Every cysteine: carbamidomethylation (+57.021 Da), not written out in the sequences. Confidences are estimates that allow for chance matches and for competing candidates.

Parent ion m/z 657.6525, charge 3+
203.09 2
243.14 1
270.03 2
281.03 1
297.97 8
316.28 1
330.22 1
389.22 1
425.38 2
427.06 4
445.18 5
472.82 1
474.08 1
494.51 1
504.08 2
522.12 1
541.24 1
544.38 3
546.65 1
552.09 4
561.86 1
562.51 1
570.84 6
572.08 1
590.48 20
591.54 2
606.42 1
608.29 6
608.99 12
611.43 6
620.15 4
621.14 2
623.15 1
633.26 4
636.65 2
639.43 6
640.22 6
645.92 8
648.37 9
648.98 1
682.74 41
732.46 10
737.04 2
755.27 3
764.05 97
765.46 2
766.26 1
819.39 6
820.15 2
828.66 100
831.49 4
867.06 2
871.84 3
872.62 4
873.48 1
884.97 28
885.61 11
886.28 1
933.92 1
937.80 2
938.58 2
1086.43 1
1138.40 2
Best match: DSLEYFNDRVVEDLEK
Confidence in the match: near certain
PTMs: none | Mass error: +4.4 ppm | Intensity explained: 76% | Observed mass: 1969.936 Da
Peak identities:
203.09 2 ?
243.14 1 ?
270.03 2 ?
281.03 1 ?
297.97 8 ?
316.28 1 ?
330.22 1 ?
389.22 1 ?
425.38 2 ?
427.06 4 ?
445.18 5 b4
472.82 1 ?
474.08 1 ?
494.51 1 ?
504.08 2 ?
522.12 1 ?
541.24 1 ?
544.38 3 ?
546.65 1 ?
552.09 4 y9^2
561.86 1 ?
562.51 1 ?
570.84 6 b9^2
572.08 1 ?
590.48 20 y14^3
591.54 2 ?
606.42 1 ?
608.29 6 b5
608.99 12 y10^2
611.43 6 b10-H2O^2
620.15 4 b10^2
621.14 2 ?
623.15 1 ?
633.26 4 y5
636.65 2 ?
639.43 6 ?
640.22 6 ?
645.92 8 ?
648.37 9 ?
648.98 1 ?
682.74 41 y11^2
732.46 10 y6
737.04 2 ?
755.27 3 b6
764.05 97 y12^2
765.46 2 ?
766.26 1 ?
819.39 6 y13-H2O^2
820.15 2 ?
828.66 100 y13^2
831.49 4 y7
867.06 2 ?
871.84 3 ?
872.62 4 ?
873.48 1 ?
884.97 28 y14^2
885.61 11 ?
886.28 1 ?
933.92 1 ?
937.80 2 ?
938.58 2 ?
1086.43 1 ?
1138.40 2 ?

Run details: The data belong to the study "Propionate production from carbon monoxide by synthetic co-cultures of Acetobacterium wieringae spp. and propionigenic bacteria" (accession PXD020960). Species listed for the study: Acetobacterium wieringae and Anaerotignum neopropionicum DSM 3847. Experimental condition: strain: Acetobacterium wieringae strain JM + Anaerotignum neopropionicum DSM 3847; material: cell pellet; treatment: carbon monoxide with 20 mM acetate; medium: basal medium with 1 mM formate, 0.1 g/L yeast extract, 20 mM acetate, CO/N2/CO2 (50:30:20) headspace; time: day 4; extract: SDS lysate, in-gel trypsin digest; fraction: gel slice 1. Digestion: trypsin. MS2 spectra: CID, acquired on LTQ Orbitrap. Fragment masses are of low resolution, good to about 0.5 m/z.